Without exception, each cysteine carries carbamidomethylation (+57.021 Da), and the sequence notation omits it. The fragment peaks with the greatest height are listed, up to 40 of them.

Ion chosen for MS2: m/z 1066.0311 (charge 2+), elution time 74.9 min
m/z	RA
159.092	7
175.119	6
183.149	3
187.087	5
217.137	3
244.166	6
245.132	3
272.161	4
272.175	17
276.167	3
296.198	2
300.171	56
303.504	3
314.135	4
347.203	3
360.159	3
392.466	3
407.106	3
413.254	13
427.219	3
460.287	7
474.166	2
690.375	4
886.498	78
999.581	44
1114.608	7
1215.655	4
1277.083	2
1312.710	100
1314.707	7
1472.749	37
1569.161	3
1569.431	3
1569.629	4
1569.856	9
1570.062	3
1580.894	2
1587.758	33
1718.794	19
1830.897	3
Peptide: LWLMDCPTDIPVTELATR - 99%
PTMs: only the fixed ones
Elemental formula: C94H151N23O29S2
Share of listed intensity explained: 88%
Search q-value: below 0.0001
Order taken from the database: L1-W2, P11-V12, T13-E14
Explained peaks: 1312.710 [y12]; 886.498 [y8]; 300.171 [b2]; 999.581 [y9]; 1472.749 [y13]; 1587.758 [y14]; 1718.794 [y15]; 272.175 [a2]; 413.254 [b3]; 159.092 [immonium W]; 460.287 [y4]; 1114.608 [y10]; 175.119 [y1]; 1215.655 [y11]; 690.375 [y6]; 314.135 [internal PTD]; 360.159 [internal LMD]; 276.167 [y2]; 347.203 [y3]; 427.219 [internal PTDI]; 217.137 [internal LM-CO]; 245.132 [internal LM]; 407.106 [internal MDC]; 474.166 [internal DCPT]

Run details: Organism(s): Schistosoma mansoni. The digestion used trypsin.